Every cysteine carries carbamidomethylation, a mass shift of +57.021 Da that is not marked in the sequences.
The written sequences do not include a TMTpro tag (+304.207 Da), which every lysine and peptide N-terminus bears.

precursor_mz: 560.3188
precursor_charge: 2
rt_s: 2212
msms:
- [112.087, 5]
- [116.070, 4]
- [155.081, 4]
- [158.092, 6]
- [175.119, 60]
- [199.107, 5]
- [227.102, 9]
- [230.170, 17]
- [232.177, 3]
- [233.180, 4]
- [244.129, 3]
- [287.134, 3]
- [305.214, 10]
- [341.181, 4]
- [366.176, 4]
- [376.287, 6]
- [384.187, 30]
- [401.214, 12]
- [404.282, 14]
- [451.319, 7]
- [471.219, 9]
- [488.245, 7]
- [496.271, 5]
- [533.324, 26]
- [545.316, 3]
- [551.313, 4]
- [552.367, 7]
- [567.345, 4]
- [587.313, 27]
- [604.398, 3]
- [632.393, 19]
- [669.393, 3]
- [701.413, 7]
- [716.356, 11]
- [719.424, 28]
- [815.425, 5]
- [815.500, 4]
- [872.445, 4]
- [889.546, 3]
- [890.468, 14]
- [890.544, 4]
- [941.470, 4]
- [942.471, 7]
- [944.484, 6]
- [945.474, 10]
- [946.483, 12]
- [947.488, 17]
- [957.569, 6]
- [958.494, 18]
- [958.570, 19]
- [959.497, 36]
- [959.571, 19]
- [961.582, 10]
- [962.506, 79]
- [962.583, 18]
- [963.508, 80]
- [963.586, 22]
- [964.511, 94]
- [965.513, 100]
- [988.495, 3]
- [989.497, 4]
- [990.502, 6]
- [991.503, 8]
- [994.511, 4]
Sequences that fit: {"VQ(+0.98)VSPER": 0.99}
Chemical formula: C42[13C]7H83N11[15N]2O16
Calculated monoisotopic mass: 1118.6256 Da
Explained intensity: 29%
Stretches of unproven order: P5-E6
Fragment assignments: imm(R-NH3) 112.087; y1-NH3 158.092; y1 175.119; y2-NH3 287.134; tag ion 305.214; a1 376.287; y3-NH3 384.187; y3 401.214; b1 404.282; y4-NH3 471.219; y4 488.245; b2 533.324; precursor-H2O^2 551.313; y5 587.313; a3 604.398; b3 632.393; b4-H2O 701.413; y6 716.356; b4 719.424

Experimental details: The sample under study is from Homo sapiens. Proteins were proteolysed with trypsin. Fragmentation was carried out by HCD, with Orbitrap Exploris 480 as the instrument.